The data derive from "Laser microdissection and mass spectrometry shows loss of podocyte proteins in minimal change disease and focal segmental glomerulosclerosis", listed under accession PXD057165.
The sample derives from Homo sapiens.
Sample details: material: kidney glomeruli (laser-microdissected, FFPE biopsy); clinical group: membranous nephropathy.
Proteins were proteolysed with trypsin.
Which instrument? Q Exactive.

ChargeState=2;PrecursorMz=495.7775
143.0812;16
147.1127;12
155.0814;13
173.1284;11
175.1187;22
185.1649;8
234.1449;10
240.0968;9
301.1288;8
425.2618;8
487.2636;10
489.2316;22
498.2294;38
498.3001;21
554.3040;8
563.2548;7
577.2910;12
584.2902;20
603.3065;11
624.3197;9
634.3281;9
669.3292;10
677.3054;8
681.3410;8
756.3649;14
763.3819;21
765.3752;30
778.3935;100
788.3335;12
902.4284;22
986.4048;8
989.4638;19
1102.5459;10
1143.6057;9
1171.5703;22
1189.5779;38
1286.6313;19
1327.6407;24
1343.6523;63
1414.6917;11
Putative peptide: VLPGHSAGPR
Confidence: 99%
Modifications: none
Molecular formula: C43H71N15O12
Calculated monoisotopic mass: 989.5407 Da
Precursor error: -0.2 ppm
Share of listed intensity explained: 21%
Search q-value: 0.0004
Taxon: Homo sapiens
Interpreted peaks: 175.12 y1 | 185.16 a2 | 487.26 y5 | 624.32 y6 | 681.34 y7 | 778.39 y8